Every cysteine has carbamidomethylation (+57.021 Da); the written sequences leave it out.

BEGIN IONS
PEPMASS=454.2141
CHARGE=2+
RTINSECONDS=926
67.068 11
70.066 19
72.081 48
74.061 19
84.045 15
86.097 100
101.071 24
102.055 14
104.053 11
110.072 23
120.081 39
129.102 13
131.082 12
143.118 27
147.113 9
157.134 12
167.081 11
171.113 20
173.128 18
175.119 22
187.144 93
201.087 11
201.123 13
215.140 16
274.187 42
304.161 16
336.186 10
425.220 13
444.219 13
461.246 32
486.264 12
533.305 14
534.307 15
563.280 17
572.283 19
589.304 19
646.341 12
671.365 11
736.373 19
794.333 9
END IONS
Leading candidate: LDM(ox)LDER
Probability: 95%
Molecular formula: C36H62N10O15S; Theoretical neutral mass: 906.4117 Da; Mass error: +2.2 ppm; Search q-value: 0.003; Measured neutral mass: 906.414 Da
Peak identities:
L/I immonium	86.097
y1	175.119
y2	304.161
E-H2O immonium	84.045
E immonium	102.055
a2	201.123
M immonium	104.053
y6	794.333

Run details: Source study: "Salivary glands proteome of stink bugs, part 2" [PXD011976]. The sample originates from Nezara viridula. Sample conditions: material: salivary glands; sex and stage: mature female; extract: soluble protein extract, trypsin digest. The protein sample was treated with trypsin for digestion. Instrument for these spectra: Q Exactive Plus.